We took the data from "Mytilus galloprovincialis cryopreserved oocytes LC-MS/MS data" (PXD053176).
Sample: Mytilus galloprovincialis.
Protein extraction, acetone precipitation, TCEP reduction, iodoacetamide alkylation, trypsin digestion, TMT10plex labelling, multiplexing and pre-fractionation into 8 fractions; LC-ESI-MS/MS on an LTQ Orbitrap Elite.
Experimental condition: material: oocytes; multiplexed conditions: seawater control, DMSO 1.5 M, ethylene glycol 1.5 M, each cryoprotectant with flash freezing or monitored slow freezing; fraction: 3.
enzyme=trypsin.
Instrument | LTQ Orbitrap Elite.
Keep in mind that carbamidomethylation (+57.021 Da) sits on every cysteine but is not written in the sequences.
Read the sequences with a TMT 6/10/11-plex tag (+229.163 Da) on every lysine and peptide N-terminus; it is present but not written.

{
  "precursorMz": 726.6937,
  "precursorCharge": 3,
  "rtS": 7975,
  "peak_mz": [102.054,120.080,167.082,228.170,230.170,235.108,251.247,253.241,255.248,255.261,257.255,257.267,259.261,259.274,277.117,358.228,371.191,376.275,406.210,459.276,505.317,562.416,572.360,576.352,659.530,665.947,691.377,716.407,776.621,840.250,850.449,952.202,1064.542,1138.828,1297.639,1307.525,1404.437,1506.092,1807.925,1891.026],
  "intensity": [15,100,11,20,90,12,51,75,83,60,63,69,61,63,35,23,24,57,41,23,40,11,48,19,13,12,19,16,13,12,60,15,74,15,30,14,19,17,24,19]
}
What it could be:
1. QTLYDVDFEM[+15.9949]DAEK, secure, 99%
Modifications: oxidation on M10
Chemical formula: C90[13C]8H150N18[15N]2O33S
Calculated mass: 2177.0604 Da
Precursor neutral mass: 2177.059 Da
Residues the ladder does not order: Y4-D5, V6-D7, F8-M10
Fragment matches: E immonium 102.054 | F immonium 120.080 | tag ion 230.170 | b1 358.228 | y1 376.275 | b2 459.276 | y2 505.317 | b3 572.360 | y3 576.352 | y4 691.377 | b5 850.449 | b7 1064.542